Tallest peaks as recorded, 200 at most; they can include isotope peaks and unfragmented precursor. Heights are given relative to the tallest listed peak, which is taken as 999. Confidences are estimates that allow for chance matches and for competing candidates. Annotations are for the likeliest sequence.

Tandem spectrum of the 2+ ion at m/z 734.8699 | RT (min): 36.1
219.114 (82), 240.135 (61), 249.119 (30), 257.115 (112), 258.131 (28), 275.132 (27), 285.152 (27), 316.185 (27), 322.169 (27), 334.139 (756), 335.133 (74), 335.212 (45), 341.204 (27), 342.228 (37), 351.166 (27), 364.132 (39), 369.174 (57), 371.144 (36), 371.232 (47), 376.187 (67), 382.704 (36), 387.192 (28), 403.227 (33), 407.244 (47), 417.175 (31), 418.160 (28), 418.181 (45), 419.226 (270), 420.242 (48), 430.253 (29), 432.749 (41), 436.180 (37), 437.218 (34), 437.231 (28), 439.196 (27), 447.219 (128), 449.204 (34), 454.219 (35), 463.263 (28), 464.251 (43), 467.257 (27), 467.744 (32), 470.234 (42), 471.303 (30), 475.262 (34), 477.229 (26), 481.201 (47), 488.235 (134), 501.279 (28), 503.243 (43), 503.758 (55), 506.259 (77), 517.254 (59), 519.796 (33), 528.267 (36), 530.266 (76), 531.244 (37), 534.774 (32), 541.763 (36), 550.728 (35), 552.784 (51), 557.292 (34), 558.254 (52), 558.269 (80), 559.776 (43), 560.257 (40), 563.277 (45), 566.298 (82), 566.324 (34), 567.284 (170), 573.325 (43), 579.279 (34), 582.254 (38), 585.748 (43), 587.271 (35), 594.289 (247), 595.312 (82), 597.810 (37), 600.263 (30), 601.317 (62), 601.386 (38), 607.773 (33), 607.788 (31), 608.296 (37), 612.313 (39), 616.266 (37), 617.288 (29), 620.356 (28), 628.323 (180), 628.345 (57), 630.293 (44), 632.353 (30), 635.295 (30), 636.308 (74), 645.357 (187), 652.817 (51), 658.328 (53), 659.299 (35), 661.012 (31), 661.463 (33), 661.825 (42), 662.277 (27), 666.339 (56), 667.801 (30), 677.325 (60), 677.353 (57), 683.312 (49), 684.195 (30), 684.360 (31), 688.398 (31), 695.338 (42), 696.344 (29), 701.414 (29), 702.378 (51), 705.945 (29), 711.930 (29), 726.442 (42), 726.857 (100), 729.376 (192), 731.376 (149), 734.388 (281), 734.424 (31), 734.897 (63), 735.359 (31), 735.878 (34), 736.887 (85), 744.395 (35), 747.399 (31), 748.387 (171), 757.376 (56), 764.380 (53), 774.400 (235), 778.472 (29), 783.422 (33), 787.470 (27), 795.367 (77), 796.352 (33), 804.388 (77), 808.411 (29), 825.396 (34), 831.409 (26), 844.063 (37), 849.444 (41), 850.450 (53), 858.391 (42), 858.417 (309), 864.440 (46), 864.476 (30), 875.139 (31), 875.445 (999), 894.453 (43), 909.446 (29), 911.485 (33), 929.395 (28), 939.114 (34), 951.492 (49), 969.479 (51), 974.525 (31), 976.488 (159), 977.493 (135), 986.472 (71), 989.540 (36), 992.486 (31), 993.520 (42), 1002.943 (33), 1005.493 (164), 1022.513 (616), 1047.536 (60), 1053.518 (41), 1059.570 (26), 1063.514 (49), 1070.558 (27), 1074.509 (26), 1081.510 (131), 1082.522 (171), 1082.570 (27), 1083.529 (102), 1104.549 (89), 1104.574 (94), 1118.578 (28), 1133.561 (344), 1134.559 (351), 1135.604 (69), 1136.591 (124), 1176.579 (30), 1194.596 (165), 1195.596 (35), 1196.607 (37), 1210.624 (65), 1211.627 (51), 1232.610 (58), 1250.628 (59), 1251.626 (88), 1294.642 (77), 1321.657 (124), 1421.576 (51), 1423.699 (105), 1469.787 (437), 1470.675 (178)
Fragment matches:
275.132	y2
517.254	y4
645.357	y5
774.400	y6
875.445	y7
1022.513	y8
1135.604	y9
1250.628	y10
1321.657	y11
219.114	b2
334.139	b3
447.219	b4
594.289	b5
695.338	b6
1081.510	b9
1194.596	b10
597.810	b10^2+
661.825	b11^2+
628.323	y5-17
757.376	y6-17
858.417	y7-17
1005.493	y8-17
503.243	y8-17^2+
1118.578	y9-17
1232.610	y10-18
652.817	y11-17^2+
677.325	b6-18
467.744	b8-18^2+
1063.514	b9-18
1176.579	b10-18
419.226	a4
566.298	a5
1053.518	a9
376.187	int DLF
488.235	int TEKE
506.259	int FTEK
696.344	b6 isotope
1082.522	b9 isotope
1083.529	b9 2nd isotope
1195.596	b10 isotope
1196.607	b10 2nd isotope
1251.626	y10 isotope
Top hit: FADLFTEKELQQ (0.99)
Modified residues: none | Molecular formula: C67H101N15O22 | Calculated monoisotopic mass: 1467.7246 Da | Error: +0.5 ppm | Matched intensity: 41% | Bonds covered: 11 of 11 | Protein match: Cysteine synthase A (cysK, P0ABK6) | Residues: 312-323 | Residues the ladder does not order: none

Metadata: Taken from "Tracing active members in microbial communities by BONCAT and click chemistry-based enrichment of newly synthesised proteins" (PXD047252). The study covers Saccharomyces cerevisiae and Escherichia coli str. K-12 substr. W3110. Sample details: extract: newly synthesised protein eluate (amino acid-blocked streptavidin beads). The protein sample was treated with trypsin for digestion. The spectra were recorded on Bruker Daltonics timsTOF series.